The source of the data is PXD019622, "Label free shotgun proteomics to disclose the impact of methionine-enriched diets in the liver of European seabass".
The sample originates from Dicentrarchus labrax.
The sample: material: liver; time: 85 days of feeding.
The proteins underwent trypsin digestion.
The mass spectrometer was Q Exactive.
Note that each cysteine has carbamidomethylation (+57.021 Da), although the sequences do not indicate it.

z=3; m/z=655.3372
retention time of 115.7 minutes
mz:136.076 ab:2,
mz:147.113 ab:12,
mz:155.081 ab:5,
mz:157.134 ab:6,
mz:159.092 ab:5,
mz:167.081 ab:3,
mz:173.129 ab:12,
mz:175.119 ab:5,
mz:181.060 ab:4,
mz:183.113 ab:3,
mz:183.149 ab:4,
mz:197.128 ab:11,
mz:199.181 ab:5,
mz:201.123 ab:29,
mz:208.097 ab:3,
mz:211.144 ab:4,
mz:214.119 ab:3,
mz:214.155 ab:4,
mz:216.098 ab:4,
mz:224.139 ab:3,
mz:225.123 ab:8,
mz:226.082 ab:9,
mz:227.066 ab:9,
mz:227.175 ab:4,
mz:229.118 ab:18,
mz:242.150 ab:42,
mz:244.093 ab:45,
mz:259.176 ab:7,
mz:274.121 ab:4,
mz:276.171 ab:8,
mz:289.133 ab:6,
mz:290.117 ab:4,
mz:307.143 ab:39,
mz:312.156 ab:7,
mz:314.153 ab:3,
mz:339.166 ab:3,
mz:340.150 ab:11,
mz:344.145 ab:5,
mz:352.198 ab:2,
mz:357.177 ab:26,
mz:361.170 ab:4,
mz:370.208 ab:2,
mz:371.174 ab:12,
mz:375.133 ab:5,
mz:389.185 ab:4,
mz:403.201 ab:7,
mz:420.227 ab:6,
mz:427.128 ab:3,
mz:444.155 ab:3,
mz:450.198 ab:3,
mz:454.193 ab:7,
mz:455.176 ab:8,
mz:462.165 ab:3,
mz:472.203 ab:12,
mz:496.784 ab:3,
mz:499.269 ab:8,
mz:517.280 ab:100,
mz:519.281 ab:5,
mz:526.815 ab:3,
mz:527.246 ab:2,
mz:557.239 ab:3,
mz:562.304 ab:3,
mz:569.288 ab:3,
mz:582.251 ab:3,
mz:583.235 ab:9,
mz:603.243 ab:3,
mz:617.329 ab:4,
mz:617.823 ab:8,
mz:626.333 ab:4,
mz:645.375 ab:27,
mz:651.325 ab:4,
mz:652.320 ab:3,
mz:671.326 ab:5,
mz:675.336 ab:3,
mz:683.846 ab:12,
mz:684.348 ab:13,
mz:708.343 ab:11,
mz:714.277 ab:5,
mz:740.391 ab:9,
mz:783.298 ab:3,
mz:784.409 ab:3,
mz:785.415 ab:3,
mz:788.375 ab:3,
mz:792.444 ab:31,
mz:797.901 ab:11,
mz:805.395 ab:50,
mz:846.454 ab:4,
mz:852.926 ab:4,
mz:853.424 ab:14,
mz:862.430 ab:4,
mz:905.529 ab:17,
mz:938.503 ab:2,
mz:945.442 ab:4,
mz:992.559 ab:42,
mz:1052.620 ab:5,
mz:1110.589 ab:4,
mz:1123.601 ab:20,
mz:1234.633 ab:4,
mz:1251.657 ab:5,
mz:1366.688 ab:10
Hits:
1. GALQDIDQMSLFKPLCK	99%
Modified residues: only the fixed ones
Molecular formula: C86H142N22O26S2
Precursor mass error: -0.5 ppm
Share of listed intensity explained: 70%
Bonds covered: 14 of 16
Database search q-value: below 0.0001
Neutral mass: 1962.990 Da
Stretches of unproven order: G1-L3
Peak assignments: 147.113 (y(1)) | 173.129 (internal SL-CO) | 183.113 (internal SL-H2O) | 183.149 (internal PL-CO) | 201.123 (internal SL) | 211.144 (internal PL) | 214.155 (a(3)) | 216.098 (internal QD-CO) | 224.139 (b(3)-H2O) | 229.118 (internal DI) | 242.150 (b(3)) | 244.093 (internal QD) | 274.121 (internal LC) | 276.171 (internal FK) | 289.133 (y(2)-H2O) | 290.117 (y(2)-NH3) | 307.143 (y(2)) | 344.145 (internal DID) | 352.198 (b(4)-H2O) | 357.177 (internal LQD) | 370.208 (b(4)) | 371.174 (internal PLC) | 375.133 (internal DQM) | 403.201 (y(3)-NH3) | 420.227 (y(3)) | 462.165 (internal DQMS) | 472.203 (internal QDID) | 496.784 (y(8)(2+)) | 499.269 (y(4)-H2O) | 517.280 (y(4)) | 562.304 (y(9)(2+)) | 617.329 (y(10)-H2O(2+)) | 617.823 (y(10)-NH3(2+)) | 626.333 (y(10)(2+)) | 645.375 (y(5)) | 675.336 (y(11)-NH3(2+)) | 683.846 (y(11)(2+)) | 684.348 (y(11)(2+) M+1) | 740.391 (y(12)(2+)) | 792.444 (y(6)) | 797.901 (y(13)(2+)) | 852.926 (y(14)-H2O(2+)) | 853.424 (y(14)-NH3(2+)) | 905.529 (y(7)) | 992.559 (y(8)) | 1123.601 (y(9)) | 1234.633 (y(10)-NH3) | 1251.657 (y(10)) | 1366.688 (y(11))
Looks chimeric with: LLEEEGICLVPGSGFGQR, 3+, precursor 654.33. Ions: 175.119 (y(1)) | 227.175 (b(2)) | 651.325 (y(6)) | 671.326 (b(6)) | 708.343 (y(7)) | 784.409 (b(7)) | 805.395 (y(8))